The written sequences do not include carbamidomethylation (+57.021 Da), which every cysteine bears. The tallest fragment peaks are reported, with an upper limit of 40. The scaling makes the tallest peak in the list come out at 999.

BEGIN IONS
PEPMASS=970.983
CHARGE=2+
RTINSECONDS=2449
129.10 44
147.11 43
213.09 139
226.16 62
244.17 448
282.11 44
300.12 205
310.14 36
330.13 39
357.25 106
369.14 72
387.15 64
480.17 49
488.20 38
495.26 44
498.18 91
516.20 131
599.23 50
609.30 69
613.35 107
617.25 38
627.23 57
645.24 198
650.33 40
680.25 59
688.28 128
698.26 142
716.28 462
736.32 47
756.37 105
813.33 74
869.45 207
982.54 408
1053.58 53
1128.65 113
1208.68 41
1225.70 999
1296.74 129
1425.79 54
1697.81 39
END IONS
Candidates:
* PDSSEEAPPATQNFIIPK (confidence 0.99)
Modifications: none | Formula: C86H133N21O30 | Share of listed intensity explained: 80% | Bonds covered: 10 of 17 | Species: Homo sapiens | Neutral mass: 1939.951 Da | Residues the ladder does not order: P1-D2, P9-I15
Assigned peaks: 129.10 -> y1-H2O, 147.11 -> y1, 213.09 -> b2, 226.16 -> y2-H2O, 244.17 -> y2, 282.11 -> b3-H2O, 300.12 -> b3, 330.13 -> internal-EEA, 357.25 -> y3, 369.14 -> b4-H2O, 387.15 -> b4, 488.20 -> a5, 495.26 -> internal-PPATQ, 498.18 -> b5-H2O, 516.20 -> b5, 609.30 -> internal-PPATQN, 613.35 -> y11^2+, 617.25 -> a6, 627.23 -> b6-H2O, 645.24 -> b6, 688.28 -> a7, 698.26 -> b7-H2O, 716.28 -> b7, 813.33 -> b8, 1128.65 -> y10, 1208.68 -> y11-NH3, 1225.70 -> y11, 1296.74 -> y12, 1425.79 -> y13, 1697.81 -> b16

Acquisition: The sample was prepared from Homo sapiens. Ion dissociation was performed by HCD.